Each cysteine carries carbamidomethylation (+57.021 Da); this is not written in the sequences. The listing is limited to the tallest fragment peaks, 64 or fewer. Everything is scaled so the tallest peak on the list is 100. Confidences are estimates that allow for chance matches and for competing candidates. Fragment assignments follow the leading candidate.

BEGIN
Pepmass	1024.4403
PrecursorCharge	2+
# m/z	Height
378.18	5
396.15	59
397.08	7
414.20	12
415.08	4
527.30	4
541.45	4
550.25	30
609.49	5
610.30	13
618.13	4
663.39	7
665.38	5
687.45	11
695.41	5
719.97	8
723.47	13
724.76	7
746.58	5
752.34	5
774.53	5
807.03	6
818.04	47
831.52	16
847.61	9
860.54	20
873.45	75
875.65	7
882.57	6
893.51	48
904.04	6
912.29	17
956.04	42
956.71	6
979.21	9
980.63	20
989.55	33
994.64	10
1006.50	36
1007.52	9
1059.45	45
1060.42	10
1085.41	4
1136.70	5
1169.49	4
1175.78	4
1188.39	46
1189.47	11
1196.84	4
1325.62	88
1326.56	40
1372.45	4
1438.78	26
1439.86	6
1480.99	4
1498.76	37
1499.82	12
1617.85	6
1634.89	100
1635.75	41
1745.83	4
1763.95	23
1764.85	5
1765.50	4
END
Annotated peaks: y4 (550.25), y5 +D (665.38), y6 +S (752.34), y7 +C (912.29), y8 +F (1059.45), y9 +E (1188.39), y10 +H (1325.62), y10++ (663.39), y11 +I (1438.78), y11++ (719.97), y13 +PV (1634.89), y13++ (818.04), y14 +E (1763.95), y14++ (882.57), y15++ +F (956.04), b3 +HFE (414.20), b5 +PV (610.30), b6 +I (723.47), b7 +H (860.54), b8 +E (989.55), b9 +F (1136.70), b12 +CSD (1498.76), y13-NH3 (1617.85), y14-H2O (1745.83), b3-H2O (396.15), a6 (695.41), b3-H2O iso1 (397.08), b3 iso1 (415.08), y8 iso1 (1060.42), y9 iso1 (1189.47), y10 iso1 (1326.56), y11 iso1 (1439.86), b12 iso1 (1499.82), y13 iso1 (1635.75), y14 iso1 (1764.85)
Candidate: HFEPVIHEFCSDCQSR [99%]
Mods: only the fixed ones | Theoretical neutral mass: 2046.8676 Da | Intensity explained: 72% | Backbone bonds with an ion: 11 of 15 | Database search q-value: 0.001 | Organism: Staphylococcus aureus | Measured neutral mass: 2046.866 Da | Residues the ladder does not order: P4-V5, C13-R16

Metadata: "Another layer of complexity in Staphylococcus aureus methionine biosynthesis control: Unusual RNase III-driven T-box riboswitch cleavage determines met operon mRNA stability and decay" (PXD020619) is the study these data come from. The sample originates from Staphylococcus aureus subsp. aureus str. Newman. Experimental condition: strain: Newman; material: cells; medium: chemically defined medium without methionine; treatment: methionine addition after methionine deprivation; dose: 10 mM methionine. Proteolysis: trypsin. Fragment m/z values are accurate only to about 0.5.